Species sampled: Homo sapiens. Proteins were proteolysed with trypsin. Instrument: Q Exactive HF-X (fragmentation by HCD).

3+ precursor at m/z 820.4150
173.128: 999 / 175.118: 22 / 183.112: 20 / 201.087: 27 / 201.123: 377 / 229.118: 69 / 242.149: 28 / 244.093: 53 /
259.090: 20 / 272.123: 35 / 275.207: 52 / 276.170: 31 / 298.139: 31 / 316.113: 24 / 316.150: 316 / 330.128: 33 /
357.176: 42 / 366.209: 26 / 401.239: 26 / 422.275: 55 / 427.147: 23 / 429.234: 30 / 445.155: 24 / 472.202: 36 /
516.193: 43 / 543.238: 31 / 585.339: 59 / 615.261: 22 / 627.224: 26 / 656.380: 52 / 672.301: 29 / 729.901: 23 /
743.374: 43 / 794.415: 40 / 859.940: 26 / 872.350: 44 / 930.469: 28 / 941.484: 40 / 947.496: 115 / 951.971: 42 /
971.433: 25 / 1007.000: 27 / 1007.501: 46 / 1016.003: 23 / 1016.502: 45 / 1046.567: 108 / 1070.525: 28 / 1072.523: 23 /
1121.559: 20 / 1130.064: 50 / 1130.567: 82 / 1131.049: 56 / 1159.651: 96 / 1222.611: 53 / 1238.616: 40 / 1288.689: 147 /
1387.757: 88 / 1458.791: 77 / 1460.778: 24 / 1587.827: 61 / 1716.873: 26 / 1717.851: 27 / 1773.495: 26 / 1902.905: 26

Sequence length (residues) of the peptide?
21 amino acid residues.

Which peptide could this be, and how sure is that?
TVDLQDAEEAVELVQYAYFKK (confident, 99%)

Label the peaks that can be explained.
ion	m/z
a2	173.128
b2-H2O	183.112
internal AE	201.087
b2	201.123
internal DL	229.118
internal LQ	242.149
internal QD	244.093
internal EE	259.090
y2	275.207
internal FK	276.170
b3-H2O	298.139
internal DAE	316.113
b3	316.150
internal AEE	330.128
internal DLQ	357.176
a4	401.239
y3	422.275
b4	429.234
internal DAEE	445.155
internal DLQD	472.202
y4	585.339
y5	656.380
y12^2	729.901
y13^2	794.415
y7-NH3	930.469
y7	947.496
y16^2	951.971
y17-H2O^2	1007.000
y17-NH3^2	1007.501
y17^2	1016.003
y17^2 iso1	1016.502
y8	1046.567
y19-NH3^2	1121.559
y19^2	1130.064
y19^2 iso1	1130.567
y9	1159.651
y10	1288.689
y11	1387.757
y12	1458.791
y13	1587.827
y14	1716.873

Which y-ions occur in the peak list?
y2, y3, y4, y5, y7, y8, y9, y10, y11, y12, y13, y14, y16, y17 and y19.

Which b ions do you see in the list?
b2, b3 and b4.

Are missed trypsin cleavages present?
1: after K20.